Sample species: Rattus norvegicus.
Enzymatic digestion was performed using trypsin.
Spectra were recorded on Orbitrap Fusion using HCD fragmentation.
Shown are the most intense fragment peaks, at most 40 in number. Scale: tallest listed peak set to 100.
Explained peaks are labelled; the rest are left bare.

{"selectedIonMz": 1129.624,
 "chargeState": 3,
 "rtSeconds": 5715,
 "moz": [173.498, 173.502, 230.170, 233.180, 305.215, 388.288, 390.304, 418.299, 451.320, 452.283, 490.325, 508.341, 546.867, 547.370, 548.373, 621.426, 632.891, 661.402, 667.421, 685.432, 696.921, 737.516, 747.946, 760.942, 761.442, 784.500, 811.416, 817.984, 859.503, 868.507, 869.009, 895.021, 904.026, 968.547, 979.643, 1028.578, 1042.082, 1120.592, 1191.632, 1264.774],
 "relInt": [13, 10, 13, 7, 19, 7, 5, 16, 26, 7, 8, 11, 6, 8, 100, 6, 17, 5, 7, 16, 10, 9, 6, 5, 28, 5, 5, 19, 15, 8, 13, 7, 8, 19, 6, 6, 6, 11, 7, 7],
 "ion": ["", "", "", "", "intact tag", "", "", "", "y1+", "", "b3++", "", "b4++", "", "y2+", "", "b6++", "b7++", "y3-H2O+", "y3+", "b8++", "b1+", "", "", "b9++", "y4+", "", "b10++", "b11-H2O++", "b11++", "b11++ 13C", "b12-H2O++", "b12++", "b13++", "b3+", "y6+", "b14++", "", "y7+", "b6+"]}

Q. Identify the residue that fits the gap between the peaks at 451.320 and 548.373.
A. The spacing comes out at 97.053. That corresponds to proline (P), residue mass 97.053.

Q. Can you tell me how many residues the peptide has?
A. The peptide has 22 residues.

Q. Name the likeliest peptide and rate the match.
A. (tmtpro)-K(tmtpro)IEIGDGAELTAEFLYDEVHPK(tmtpro) (99%)

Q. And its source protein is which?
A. Protein tyrosine kinase 9-like (A6-related protein) (Predicted), isoform CRA_a (Ptk9l_predicted, A6I2Q0), residues 196 to 217 (shared; other genes: 1).

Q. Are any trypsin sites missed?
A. The number of missed sites is 1: after K1.

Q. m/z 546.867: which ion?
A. The peak at m/z 546.867 is the ion b4++, which here means the first 4 residues (KIEI), charge 2+.

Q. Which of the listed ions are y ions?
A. y1, y2, y3, y4, y6 and y7.